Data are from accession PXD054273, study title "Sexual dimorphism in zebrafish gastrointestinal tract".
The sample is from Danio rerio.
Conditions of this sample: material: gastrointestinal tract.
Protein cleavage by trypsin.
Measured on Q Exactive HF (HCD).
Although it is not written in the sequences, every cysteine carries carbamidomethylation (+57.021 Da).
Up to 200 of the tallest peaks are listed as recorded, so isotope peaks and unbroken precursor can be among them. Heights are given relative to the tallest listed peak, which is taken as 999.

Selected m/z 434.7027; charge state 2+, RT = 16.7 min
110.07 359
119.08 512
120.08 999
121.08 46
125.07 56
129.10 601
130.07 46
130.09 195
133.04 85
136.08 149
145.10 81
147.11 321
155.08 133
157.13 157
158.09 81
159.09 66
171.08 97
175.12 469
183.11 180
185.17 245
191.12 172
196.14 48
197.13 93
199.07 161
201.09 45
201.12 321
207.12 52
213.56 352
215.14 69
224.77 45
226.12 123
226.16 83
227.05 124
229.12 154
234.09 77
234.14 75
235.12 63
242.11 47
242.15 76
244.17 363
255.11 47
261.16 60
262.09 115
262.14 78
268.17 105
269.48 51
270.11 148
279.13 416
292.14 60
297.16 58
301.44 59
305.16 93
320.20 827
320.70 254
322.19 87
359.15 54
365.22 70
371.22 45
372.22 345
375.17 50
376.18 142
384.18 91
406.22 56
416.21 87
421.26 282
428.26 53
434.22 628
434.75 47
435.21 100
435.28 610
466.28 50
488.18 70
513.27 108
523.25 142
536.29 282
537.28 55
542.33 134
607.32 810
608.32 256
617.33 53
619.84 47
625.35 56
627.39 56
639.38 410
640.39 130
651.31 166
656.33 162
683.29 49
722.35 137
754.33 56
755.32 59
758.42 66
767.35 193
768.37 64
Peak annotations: 120.08 imm(F), 121.08 imm(F) isotope, 133.04 imm(C(cam)), 158.09 y1-NH3, 175.12 y1, 234.09 a2, 262.09 b2, 305.16 y2-NH3, 322.19 y2, 375.17 y6-H2O++, 384.18 y6++, 421.26 y3, 536.29 y4, 607.32 y5, 608.32 y5 isotope, 767.35 y6
ID: TCADVFR
Estimated confidence: very high, 99%
Modifications: only the fixed ones
Intensity explained: 25%
Backbone bonds with an ion: 6 of 6
Species: Danio rerio
Residues whose order the peaks leave open: none